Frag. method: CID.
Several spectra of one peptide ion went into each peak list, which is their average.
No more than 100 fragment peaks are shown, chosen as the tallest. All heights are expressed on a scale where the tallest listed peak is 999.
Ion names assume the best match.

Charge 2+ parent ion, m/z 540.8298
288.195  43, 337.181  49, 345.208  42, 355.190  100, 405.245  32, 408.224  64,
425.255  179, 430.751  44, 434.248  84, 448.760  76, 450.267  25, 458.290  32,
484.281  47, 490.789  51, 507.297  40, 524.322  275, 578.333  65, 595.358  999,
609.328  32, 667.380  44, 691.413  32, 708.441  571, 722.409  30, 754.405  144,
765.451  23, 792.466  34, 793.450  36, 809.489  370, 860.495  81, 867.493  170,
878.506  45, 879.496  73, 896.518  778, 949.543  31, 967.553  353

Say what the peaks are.
y2+ +IR at 288.195 | y3+ +H at 425.255 | y4+ +V at 524.322 | y5+ +A at 595.358 | y6+ +I at 708.441 | y7+ +T at 809.489 | y7++ at 405.245 | y8+ +S at 896.518 | y8++ at 448.760 | y9+ +A at 967.553 | y9++ at 484.281 | b8+ at 793.450 | y3-NH3+ at 408.224 | y4-NH3+ at 507.297 | y5-NH3+ at 578.333 | y6-NH3+ at 691.413 | y7-NH3+ at 792.466 | y8-H2O+ at 878.506 | y8-NH3+ at 879.496 | y9-H2O+ at 949.543 | b4-H2O+ at 355.190 | a8+ at 765.451

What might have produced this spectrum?
LASTIAVHIR
Estimated probability: 0.99

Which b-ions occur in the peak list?
b8.